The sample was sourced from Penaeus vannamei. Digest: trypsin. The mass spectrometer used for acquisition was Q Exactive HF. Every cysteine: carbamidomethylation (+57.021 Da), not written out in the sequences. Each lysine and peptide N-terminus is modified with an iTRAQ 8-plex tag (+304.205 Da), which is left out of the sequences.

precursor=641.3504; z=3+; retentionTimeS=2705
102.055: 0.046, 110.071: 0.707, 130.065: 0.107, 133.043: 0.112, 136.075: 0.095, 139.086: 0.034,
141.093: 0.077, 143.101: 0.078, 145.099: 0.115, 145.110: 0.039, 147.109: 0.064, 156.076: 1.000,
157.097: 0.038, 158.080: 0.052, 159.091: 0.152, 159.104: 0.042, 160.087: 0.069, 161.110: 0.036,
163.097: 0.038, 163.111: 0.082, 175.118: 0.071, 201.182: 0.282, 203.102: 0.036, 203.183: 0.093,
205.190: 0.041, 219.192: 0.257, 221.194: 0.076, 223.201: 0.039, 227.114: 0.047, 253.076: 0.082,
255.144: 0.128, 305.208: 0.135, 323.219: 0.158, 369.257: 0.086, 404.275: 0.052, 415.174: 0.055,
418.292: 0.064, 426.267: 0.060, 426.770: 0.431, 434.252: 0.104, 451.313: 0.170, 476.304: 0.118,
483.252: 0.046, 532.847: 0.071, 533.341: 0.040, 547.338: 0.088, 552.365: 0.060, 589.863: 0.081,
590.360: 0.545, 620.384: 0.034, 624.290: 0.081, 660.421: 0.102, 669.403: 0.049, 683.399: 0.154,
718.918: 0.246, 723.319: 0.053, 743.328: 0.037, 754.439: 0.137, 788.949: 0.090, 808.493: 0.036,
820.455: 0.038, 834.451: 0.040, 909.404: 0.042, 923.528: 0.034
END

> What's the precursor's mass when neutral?
First m/z − 1.00728, then × 3: 1921.029 Da.

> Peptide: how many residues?
Peptide length = 11 residues.

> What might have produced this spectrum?
1) KDVLDWAACVH	99%

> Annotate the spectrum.
- 110.071: immonium H
- 133.043: immonium C(cam)
- 156.076: y1
- 159.091: immonium W
- 255.144: y2
- 369.257: b1++
- 415.174: y3
- 426.770: b2++
- 476.304: b3++
- 532.847: b4++
- 590.360: b5++
- 683.399: b6++
- 718.918: b7++
- 743.328: y6
- 754.439: b8++
- 834.451: b9++

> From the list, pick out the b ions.
b1, b2, b3, b4, b5, b6, b7, b8 and b9.

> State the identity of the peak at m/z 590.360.
The signal at m/z 590.360 is annotated b5++: the first 5 residues (KDVLD), charge 2+.

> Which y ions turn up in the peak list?
y1, y2, y3 and y6.